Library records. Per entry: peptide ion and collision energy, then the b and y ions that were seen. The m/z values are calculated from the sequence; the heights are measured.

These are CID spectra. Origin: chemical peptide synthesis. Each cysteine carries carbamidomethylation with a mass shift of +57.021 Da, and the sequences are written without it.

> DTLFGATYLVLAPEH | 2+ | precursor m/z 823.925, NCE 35
mz=285.1194 int=2.2 (y2)
mz=330.1660 int=1.4 (b3)
mz=382.1721 int=40.9 (y3)
mz=453.2092 int=95.1 (y4)
mz=471.2582 int=0.1 (y8²⁺)
mz=477.2344 int=2.3 (b4)
mz=534.2559 int=0.9 (b5)
mz=557.3006 int=0.1 (y10²⁺)
mz=566.2933 int=21.0 (y5)
mz=605.2930 int=3.8 (b6)
mz=659.3455 int=2.0 (y12²⁺)
mz=665.3617 int=17.0 (y6)
mz=706.3406 int=4.7 (b7)
mz=715.8876 int=1.6 (y13²⁺)
mz=766.4114 int=1.4 (y14²⁺)
mz=778.4457 int=12.1 (y7)
mz=869.4039 int=4.2 (b8)
mz=941.5091 int=9.7 (y8)
mz=982.4880 int=11.2 (b9)
mz=1042.5568 int=11.3 (y9)
mz=1081.5564 int=20.8 (b10)
mz=1113.5939 int=3.0 (y10)
mz=1170.6154 int=13.1 (y11)
mz=1194.6405 int=100.0 (b11)
mz=1265.6776 int=42.4 (b12)
mz=1317.6837 int=4.6 (y12)
mz=1362.7303 int=0.2 (b13)
mz=1430.7678 int=0.2 (y13)
mz=1491.7729 int=1.0 (b14)

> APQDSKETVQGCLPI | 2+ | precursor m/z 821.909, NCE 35
mz=229.1547 int=2.1 (y2)
mz=297.1557 int=3.1 (b3)
mz=342.2387 int=13.2 (y3)
mz=412.1827 int=8.3 (b4)
mz=429.2036 int=1.9 (b8²⁺)
mz=499.2147 int=9.6 (b5)
mz=502.2694 int=3.6 (y4)
mz=542.7671 int=6.0 (b10²⁺)
mz=559.2908 int=7.8 (y5)
mz=571.2778 int=4.0 (b11²⁺)
mz=616.3212 int=12.4 (y11²⁺)
mz=627.3097 int=12.9 (b6)
mz=651.2932 int=10.7 (b12²⁺)
mz=687.3494 int=41.2 (y6)
mz=707.8352 int=35.9 (b13²⁺)
mz=737.8640 int=8.2 (y13²⁺)
mz=756.3522 int=36.5 (b7)
mz=756.3616 int=36.5 (b14²⁺)
mz=786.3903 int=38.2 (y14²⁺)
mz=786.4178 int=38.2 (y7)
mz=857.4000 int=5.8 (b8)
mz=887.4655 int=2.9 (y8)
mz=956.4683 int=44.0 (b9)
mz=1016.5081 int=4.8 (y9)
mz=1084.5270 int=37.1 (b10)
mz=1141.5483 int=4.3 (b11)
mz=1144.6030 int=3.2 (y10)
mz=1231.6351 int=57.8 (y11)
mz=1301.5791 int=20.8 (b12)
mz=1346.6620 int=5.3 (y12)
mz=1414.6631 int=100.0 (b13)
mz=1474.7206 int=1.5 (y13)

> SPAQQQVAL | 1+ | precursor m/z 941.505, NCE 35
mz=302.2074 int=0.1 (y3)
mz=384.1878 int=3.6 (b4)
mz=430.2660 int=2.0 (y4)
mz=512.2463 int=16.0 (b5)
mz=558.3246 int=5.0 (y5)
mz=640.3049 int=24.4 (b6)
mz=686.3832 int=6.9 (y6)
mz=739.3734 int=100.0 (b7)
mz=757.4203 int=3.3 (y7)
mz=810.4105 int=63.1 (b8)
mz=854.4730 int=2.7 (y8)

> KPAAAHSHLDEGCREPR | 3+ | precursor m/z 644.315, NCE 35
mz=201.1108 int=0.6 (y3²⁺)
mz=220.1368 int=0.3 (b5²⁺)
mz=226.1550 int=5.3 (b2)
mz=272.1717 int=48.5 (y2)
mz=279.1613 int=3.6 (y4²⁺)
mz=297.1921 int=1.6 (b3)
mz=359.1767 int=2.5 (y5²⁺)
mz=368.2292 int=2.0 (b4)
mz=387.6874 int=10.2 (y6²⁺)
mz=400.7117 int=4.2 (b8²⁺)
mz=401.2143 int=4.2 (y3)
mz=439.2664 int=1.9 (b5)
mz=452.2087 int=42.2 (y7²⁺)
mz=457.2538 int=0.7 (b9²⁺)
mz=509.7222 int=4.2 (y8²⁺)
mz=557.3154 int=4.6 (y4)
mz=566.2642 int=2.8 (y9²⁺)
mz=576.3253 int=4.6 (b6)
mz=579.2885 int=4.9 (b11²⁺)
mz=634.7936 int=19.2 (y10²⁺)
mz=663.3573 int=0.9 (b7)
mz=746.8391 int=11.5 (y12²⁺)
mz=765.8652 int=2.9 (b14²⁺)
mz=774.3676 int=1.7 (y6)
mz=782.3577 int=11.4 (y13²⁺)
mz=800.4162 int=4.6 (b8)
mz=817.8762 int=24.3 (y14²⁺)
mz=830.3865 int=100.0 (b15²⁺)
mz=853.3948 int=46.6 (y15²⁺)
mz=901.9212 int=79.5 (y16²⁺)
mz=903.4101 int=33.1 (y7)
mz=913.5002 int=0.7 (b9)
mz=1018.4371 int=0.4 (y8)
mz=1028.5272 int=11.6 (b10)
mz=1131.5211 int=0.3 (y9)
mz=1157.5698 int=2.2 (b11)
mz=1374.6219 int=0.4 (b13)

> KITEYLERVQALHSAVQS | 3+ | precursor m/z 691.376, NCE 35
mz=234.1084 int=2.9 (y2)
mz=242.1863 int=1.1 (b2)
mz=318.1736 int=0.2 (b5²⁺)
mz=333.1768 int=1.3 (y3)
mz=343.2340 int=0.4 (b3)
mz=371.1981 int=0.2 (y7²⁺)
mz=404.2140 int=0.5 (y4)
mz=439.2369 int=0.4 (b7²⁺)
mz=472.2766 int=1.3 (b4)
mz=491.2460 int=1.4 (y5)
mz=517.2875 int=1.7 (b8²⁺)
mz=520.2802 int=0.5 (y10²⁺)
mz=566.8217 int=2.3 (b9²⁺)
mz=598.3307 int=3.4 (y11²⁺)
mz=628.3049 int=3.2 (y6)
mz=630.8510 int=3.7 (b10²⁺)
mz=635.3399 int=3.7 (b5)
mz=662.8521 int=10.9 (y12²⁺)
mz=666.3695 int=3.9 (b11²⁺)
mz=719.3940 int=2.0 (y13²⁺)
mz=722.9116 int=5.9 (b12²⁺)
mz=741.3890 int=2.4 (y7)
mz=748.4240 int=1.6 (b6)
mz=791.4410 int=14.7 (b13²⁺)
mz=800.9257 int=3.9 (y14²⁺)
mz=812.4261 int=1.6 (y8)
mz=834.9570 int=4.6 (b14²⁺)
mz=865.4470 int=3.3 (y15²⁺)
mz=870.4756 int=29.5 (b15²⁺)
mz=877.4666 int=1.4 (b7)
mz=915.9709 int=32.4 (y16²⁺)
mz=920.0098 int=100.0 (b16²⁺)
mz=940.4847 int=1.2 (y9)
mz=972.5129 int=29.0 (y17²⁺)
mz=984.0391 int=11.9 (b17²⁺)
mz=1033.5676 int=0.7 (b8)
mz=1039.5531 int=0.6 (y10)
mz=1132.6361 int=0.9 (b9)
mz=1195.6542 int=0.2 (y11)
mz=1260.6947 int=0.3 (b10)
mz=1324.6968 int=0.1 (y12)
mz=1331.7318 int=0.4 (b11)
mz=1437.7809 int=0.1 (y13)
mz=1444.8158 int=0.7 (b12)
mz=1581.8748 int=0.1 (b13)
mz=1839.0123 int=0.1 (b16)

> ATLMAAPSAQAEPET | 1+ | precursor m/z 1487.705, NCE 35
mz=417.2166 int=0.1 (b4)
mz=475.2035 int=0.3 (y4)
mz=488.2537 int=0.3 (b5)
mz=546.2406 int=0.1 (y5)
mz=559.2908 int=1.6 (b6)
mz=656.3436 int=1.6 (b7)
mz=674.2991 int=2.1 (y6)
mz=743.3756 int=2.1 (b8)
mz=745.3363 int=2.0 (y7)
mz=814.4128 int=6.8 (b9)
mz=832.3683 int=0.4 (y8)
mz=929.4211 int=60.3 (y9)
mz=942.4713 int=13.4 (b10)
mz=1000.4582 int=19.4 (y10)
mz=1013.5084 int=18.4 (b11)
mz=1071.4952 int=13.8 (y11)
mz=1142.5510 int=100.0 (b12)
mz=1202.5358 int=3.4 (y12)
mz=1239.6038 int=1.6 (b13)
mz=1315.6199 int=2.6 (y13)
mz=1368.6464 int=15.7 (b14)
mz=1416.6675 int=0.2 (y14)